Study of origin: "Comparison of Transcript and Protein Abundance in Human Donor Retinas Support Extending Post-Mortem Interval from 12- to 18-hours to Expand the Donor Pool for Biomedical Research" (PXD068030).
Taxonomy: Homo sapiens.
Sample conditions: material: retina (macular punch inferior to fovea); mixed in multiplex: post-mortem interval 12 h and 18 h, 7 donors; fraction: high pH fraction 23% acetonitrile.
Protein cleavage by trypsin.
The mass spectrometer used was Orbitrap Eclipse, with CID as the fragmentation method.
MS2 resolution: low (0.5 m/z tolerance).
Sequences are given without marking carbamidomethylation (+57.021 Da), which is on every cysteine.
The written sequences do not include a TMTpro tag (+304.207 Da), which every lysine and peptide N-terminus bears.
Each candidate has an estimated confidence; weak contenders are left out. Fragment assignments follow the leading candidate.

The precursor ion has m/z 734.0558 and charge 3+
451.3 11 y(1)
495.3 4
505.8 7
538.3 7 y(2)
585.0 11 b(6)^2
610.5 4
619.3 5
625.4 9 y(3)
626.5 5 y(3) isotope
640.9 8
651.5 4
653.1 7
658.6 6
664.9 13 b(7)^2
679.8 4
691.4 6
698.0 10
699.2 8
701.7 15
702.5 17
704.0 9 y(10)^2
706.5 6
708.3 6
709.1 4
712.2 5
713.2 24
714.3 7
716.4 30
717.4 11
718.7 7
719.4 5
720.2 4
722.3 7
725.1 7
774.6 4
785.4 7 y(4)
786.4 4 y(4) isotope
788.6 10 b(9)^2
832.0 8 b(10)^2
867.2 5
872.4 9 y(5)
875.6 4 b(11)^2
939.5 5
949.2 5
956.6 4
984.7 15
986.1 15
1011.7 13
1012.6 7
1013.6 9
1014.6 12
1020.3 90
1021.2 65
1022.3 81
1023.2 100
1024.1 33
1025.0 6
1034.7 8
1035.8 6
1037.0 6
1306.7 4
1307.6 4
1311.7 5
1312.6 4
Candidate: KGSEGTCSCSSK - 90%
Molecular formula: C71[13C]21H157N19[15N]6O31S2 | Calculated monoisotopic mass: 2199.1445 Da | Explained intensity: 13% | Bonds covered: 7 of 11 | Source protein: Retinal-specific phospholipid-transporting ATPase ABCA4 (ABCA4, P78363) | Protein's organism: Homo sapiens | Precursor neutral mass: 2199.146 Da